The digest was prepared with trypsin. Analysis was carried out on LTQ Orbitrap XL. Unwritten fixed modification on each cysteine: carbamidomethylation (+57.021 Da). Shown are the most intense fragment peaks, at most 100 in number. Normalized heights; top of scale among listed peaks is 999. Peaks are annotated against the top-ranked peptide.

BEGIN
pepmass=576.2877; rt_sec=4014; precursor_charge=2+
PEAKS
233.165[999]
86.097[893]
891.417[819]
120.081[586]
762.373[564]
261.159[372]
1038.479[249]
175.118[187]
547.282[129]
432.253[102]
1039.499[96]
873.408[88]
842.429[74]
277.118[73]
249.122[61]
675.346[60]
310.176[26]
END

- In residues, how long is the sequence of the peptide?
  Peptide length = 10 residues.

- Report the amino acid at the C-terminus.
  Arginine (R).

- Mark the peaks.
  175.118 y1 | 432.253 y4 | 547.282 y5 | 675.346 y6 | 762.373 y7 | 891.417 y8 | 1038.479 y9 | 261.159 b2 | 873.408 y8-H2O | 233.165 a2 | 249.122 int FE-CO | 277.118 int FE | 86.097 imm(L/I) | 120.081 imm(F)

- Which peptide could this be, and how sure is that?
  1. IFESQDSAVR (99%)

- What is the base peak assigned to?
  The identity of the m/z 233.165 peak is a2: the first 2 residues (IF), charge 1+, minus CO.

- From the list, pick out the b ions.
  b2.

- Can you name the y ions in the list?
  y1, y4, y5, y6, y7, y8 and y9.

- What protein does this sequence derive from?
  Dihydroxy-acid dehydratase (ilvD, Q88CQ2), residues 452 to 461.